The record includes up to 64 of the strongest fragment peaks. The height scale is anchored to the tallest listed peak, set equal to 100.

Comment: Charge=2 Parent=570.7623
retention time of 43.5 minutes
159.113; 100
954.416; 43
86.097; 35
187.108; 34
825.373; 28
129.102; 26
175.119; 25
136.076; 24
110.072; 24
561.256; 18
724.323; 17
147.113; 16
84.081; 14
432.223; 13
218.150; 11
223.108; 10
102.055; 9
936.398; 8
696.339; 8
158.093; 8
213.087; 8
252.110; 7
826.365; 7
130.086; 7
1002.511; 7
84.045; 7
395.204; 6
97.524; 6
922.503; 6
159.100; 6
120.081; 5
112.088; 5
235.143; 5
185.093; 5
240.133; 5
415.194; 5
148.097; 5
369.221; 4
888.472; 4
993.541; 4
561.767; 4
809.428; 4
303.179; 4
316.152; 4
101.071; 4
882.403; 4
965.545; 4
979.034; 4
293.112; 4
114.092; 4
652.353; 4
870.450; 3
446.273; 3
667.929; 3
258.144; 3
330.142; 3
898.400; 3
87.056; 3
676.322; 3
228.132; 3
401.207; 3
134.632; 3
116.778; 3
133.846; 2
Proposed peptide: SVETYEQER
Chance of being right: 99%
Formula: C47H73N13O20 | Precursor error: +0.5 ppm | Intensity explained: 53% | Bond coverage: 6 of 8 | Precursor neutral mass: 1139.510 Da | Peptide ends: one end was not made by the enzyme | Residues the ladder does not order: S1-V2, Q7-E8
Identified fragments: 84.05 immonium E-18, 101.07 immonium Q, 102.06 immonium E, 112.09 immonium R-17, 136.08 immonium Y, 158.09 y1-17, 159.11 a2, 175.12 y1, 187.11 b2, 293.11 int YE, 316.15 b3, 415.19 y3-17, 432.22 y3, 561.26 y4, 724.32 y5, 825.37 y6, 936.40 y7-18, 954.42 y7

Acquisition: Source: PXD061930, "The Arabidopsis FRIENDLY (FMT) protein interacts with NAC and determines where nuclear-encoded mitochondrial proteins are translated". The biological source of the sample is Arabidopsis thaliana. The protease used was trypsin. Run on Q Exactive Plus.